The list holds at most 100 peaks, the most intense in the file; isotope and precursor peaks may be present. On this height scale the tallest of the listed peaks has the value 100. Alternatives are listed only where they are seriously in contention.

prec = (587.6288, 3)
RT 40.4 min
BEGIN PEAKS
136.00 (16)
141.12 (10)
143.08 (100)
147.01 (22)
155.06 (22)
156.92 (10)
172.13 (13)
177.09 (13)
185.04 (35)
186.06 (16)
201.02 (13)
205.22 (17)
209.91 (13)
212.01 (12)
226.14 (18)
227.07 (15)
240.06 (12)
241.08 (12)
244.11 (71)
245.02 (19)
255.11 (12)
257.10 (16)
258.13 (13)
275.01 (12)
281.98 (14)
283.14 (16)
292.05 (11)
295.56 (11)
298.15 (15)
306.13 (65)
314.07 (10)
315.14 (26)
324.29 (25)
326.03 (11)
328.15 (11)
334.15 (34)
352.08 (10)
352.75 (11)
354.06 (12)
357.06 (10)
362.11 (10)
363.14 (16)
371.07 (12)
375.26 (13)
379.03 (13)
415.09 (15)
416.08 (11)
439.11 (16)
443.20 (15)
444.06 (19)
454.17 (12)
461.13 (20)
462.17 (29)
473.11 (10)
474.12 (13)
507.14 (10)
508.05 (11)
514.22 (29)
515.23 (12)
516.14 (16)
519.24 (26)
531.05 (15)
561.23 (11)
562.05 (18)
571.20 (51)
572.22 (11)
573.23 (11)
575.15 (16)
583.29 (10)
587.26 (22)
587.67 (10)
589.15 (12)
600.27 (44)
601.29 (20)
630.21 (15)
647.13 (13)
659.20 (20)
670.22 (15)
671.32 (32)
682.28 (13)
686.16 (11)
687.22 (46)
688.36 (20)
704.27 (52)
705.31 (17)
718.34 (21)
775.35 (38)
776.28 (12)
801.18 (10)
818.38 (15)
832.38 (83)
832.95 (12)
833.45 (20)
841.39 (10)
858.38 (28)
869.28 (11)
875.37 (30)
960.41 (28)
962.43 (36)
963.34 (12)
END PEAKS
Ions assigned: 147.01: y1 +K; 244.11: y2 +P; 315.14: y3 +A; 443.20: y4 +Q; 514.22: y5 +A; 571.20: y6 +G; 718.34: y7 +F; 775.35: y8 +G; 832.38: y9 +G; 960.41: y11 +GA; 334.15: b2 +[+57.0215]-LY; 462.17: b3 +Q; 519.24: b4 +G; 704.27: b7 +AGG; 858.38: b9 +PG; 226.14: y2-H2O; 298.15: y3-NH3; 630.21: b6-NH3; 687.22: b7-NH3; 143.08: a1; 306.13: a2; 136.00: Y immonium; 515.23: y5 M+1; 688.36: b7-NH3 M+1; 705.31: b7 M+1; 776.28: y8 M+1
ID: [+57.0215]-LYQGAGGPGAGGFGAQAPK, low

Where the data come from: Digest: trypsin. Tandem mass spectra were obtained by HCD. Fragment tolerance: 0.5 m/z.